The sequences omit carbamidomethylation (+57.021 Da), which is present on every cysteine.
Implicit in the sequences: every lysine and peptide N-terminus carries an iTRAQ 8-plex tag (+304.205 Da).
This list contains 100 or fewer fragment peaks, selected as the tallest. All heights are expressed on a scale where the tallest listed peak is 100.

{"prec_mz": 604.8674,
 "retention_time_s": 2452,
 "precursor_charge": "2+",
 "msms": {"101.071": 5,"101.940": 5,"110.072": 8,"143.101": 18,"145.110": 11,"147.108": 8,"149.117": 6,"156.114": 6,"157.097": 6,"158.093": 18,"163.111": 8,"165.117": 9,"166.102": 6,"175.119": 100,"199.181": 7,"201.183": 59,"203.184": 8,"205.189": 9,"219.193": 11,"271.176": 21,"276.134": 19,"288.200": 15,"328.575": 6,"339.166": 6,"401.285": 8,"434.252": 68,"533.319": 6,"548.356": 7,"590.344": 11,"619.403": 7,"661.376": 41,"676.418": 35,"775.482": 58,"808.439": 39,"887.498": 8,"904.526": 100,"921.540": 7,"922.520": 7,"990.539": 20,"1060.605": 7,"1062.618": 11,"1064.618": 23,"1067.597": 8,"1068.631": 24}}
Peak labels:
175.119 y1
288.200 y2
401.285 y3
548.356 y4
676.418 y5
533.319 b2
661.376 b3
808.439 b4
921.540 b5
158.093 y1-NH3
271.176 y2-NH3
904.526 b5-NH3
276.134 internal-QF
101.071 Q immonium
Sequence: DLQFLLR
Certainty: fairly confident
Mods: only the fixed ones; Molecular formula: C49[13C]7H93N14[15N]O14; Explained intensity: 48%; Bonds covered: 5 of 6; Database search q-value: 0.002; Observed mass: 1207.720 Da; Order taken from the database: D1-L2

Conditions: Digest: trypsin. Acquisition instrument: Q Exactive.